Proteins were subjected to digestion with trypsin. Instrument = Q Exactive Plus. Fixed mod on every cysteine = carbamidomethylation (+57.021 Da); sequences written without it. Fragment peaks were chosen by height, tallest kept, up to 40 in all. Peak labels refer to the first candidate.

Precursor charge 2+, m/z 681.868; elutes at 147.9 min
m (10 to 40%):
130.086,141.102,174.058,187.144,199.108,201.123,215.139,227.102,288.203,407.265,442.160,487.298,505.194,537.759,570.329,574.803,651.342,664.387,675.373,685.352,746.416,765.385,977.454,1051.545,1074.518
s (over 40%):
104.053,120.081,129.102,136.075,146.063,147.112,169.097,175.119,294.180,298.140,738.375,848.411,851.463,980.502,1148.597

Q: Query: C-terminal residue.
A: Arginine, symbol R.

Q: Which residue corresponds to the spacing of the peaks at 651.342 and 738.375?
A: The difference is 87.033, which corresponds to serine (S), residue mass 87.032.

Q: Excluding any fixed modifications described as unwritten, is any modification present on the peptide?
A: No.

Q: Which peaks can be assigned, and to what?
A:
  120.081 imm(F)
  738.375 y6
  980.502 y8
  298.140 internal PAE
  1148.597 y10
  294.180 b3-H2O
  175.119 y1
  851.463 y7
  1051.545 y9
  187.144 a2
  215.139 b2
  651.342 y5
  574.803 y10²⁺

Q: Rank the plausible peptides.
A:
#1 ITPAEISSLFER	0.99

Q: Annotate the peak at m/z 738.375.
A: That peak, m/z 738.375, is y6: the last 6 residues (SSLFER), charge 1+.